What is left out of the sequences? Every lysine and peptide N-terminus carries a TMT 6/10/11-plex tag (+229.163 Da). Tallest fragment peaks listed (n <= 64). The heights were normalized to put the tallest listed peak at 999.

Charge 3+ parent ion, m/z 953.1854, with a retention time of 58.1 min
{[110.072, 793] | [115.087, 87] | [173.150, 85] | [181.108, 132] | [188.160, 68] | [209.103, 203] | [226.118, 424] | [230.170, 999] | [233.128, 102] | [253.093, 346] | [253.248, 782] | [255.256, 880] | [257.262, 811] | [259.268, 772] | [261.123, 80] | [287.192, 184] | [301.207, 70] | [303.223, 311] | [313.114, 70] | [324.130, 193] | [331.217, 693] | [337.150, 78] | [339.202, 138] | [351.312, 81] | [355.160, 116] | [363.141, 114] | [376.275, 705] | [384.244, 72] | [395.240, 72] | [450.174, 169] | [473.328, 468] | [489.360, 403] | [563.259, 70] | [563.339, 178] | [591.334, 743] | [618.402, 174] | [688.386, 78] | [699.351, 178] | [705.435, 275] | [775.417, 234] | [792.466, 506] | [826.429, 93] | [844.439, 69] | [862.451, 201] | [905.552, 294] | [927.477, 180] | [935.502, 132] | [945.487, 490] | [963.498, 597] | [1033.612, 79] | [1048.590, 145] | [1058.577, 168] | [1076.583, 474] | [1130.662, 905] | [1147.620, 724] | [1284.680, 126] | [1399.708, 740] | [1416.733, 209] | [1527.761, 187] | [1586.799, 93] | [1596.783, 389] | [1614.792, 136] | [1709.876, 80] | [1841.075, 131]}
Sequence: TPYPSSTIAHDQSLPQLSSEIK
Match probability: 0.99
Chemical formula: C121[13C]8H207N29[15N]2O41
Mass error: +2.4 ppm
Explained intensity: 70%
Backbone bonds with an ion: 20 of 21
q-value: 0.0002
Source protein: Low-temperature-induced 65 kDa protein (KIW84_012911, A0A9D5BIT4)
Species: Pisum sativum
Measured neutral mass: 2856.534 Da
Order not fixed by the main ion series: P2-Y3
Fragment annotation:
- 110.072: immonium H
- 181.108: int. AH-CO
- 209.103: int. AH
- 226.118: int. PQ
- 230.170: whole tag
- 233.128: int. PY-CO
- 253.093: int. HD
- 261.123: int. PY
- 303.223: a1
- 324.130: int. AHD
- 331.217: b1
- 339.202: int. LPQ
- 376.275: y1
- 489.360: y2
- 563.339: a3
- 591.334: b3
- 618.402: y3
- 688.386: b4
- 705.435: y4
- 775.417: b5
- 792.466: y5
- 844.439: b6-H2O
- 862.451: b6
- 905.552: y6
- 935.502: a7
- 945.487: b7-H2O
- 963.498: b7
- 1033.612: y7
- 1048.590: a8
- 1058.577: b8-H2O
- 1076.583: b8
- 1130.662: y8
- 1147.620: b9
- 1284.680: b10
- 1399.708: b11
- 1527.761: b12
- 1586.799: a13
- 1596.783: b13-H2O
- 1614.792: b13
- 1709.876: b14-H2O

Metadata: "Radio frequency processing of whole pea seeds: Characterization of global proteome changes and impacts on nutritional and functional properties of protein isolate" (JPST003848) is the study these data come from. Organism of origin: Lathyrus oleraceus subsp. oleraceus. Recorded for this sample: material: seed protein isolate. The peptides result from digestion with trypsin. Acquisition instrument: Q Exactive.